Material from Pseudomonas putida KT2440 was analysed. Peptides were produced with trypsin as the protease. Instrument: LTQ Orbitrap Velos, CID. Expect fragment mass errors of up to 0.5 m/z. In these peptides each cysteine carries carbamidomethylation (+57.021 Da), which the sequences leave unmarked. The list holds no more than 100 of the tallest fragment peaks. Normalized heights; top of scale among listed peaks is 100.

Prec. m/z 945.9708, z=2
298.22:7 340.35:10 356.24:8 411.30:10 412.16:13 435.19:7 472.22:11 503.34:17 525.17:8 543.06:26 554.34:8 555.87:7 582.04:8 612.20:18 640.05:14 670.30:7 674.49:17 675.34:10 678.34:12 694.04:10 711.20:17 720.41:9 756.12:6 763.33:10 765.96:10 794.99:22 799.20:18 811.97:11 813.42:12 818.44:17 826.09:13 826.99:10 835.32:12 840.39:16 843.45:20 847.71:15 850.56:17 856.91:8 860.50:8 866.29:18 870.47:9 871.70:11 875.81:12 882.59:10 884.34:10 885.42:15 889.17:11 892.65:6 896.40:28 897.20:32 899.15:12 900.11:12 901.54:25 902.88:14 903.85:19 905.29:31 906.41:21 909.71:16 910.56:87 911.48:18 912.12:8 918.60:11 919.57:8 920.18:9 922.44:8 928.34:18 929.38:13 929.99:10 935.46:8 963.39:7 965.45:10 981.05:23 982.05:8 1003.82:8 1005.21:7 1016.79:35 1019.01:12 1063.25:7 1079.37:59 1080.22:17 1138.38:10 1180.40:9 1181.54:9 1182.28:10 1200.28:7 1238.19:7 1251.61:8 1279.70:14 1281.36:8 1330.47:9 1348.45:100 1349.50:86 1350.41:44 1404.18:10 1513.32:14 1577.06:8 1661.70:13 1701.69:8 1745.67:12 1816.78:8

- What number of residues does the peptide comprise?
  The peptide is 20 residues long.

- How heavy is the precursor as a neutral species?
  1889.927 Da, the result of (m/z minus 1.00728) times 2.

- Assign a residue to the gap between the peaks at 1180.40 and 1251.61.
  The spacing comes out at 71.21. That corresponds to alanine (A), residue mass 71.04.

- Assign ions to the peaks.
  612.20 -> y6, 1079.37 -> y11, 1180.40 -> y12 +T, 1251.61 -> y13 +A, 1348.45 -> y14 +P, 910.56 -> y19++, 472.22 -> b5, 543.06 -> b6 +A, 640.05 -> b7 +P, 711.20 -> b8 +A, 298.22 -> y3-NH3, 965.45 -> y10-NH3, 525.17 -> b6-H2O, 963.39 -> b11-NH3, 1080.22 -> y11 isotope, 1349.50 -> y14 isotope

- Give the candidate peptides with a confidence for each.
  - AAEEAAPATPAPTTPAEPAK | 99%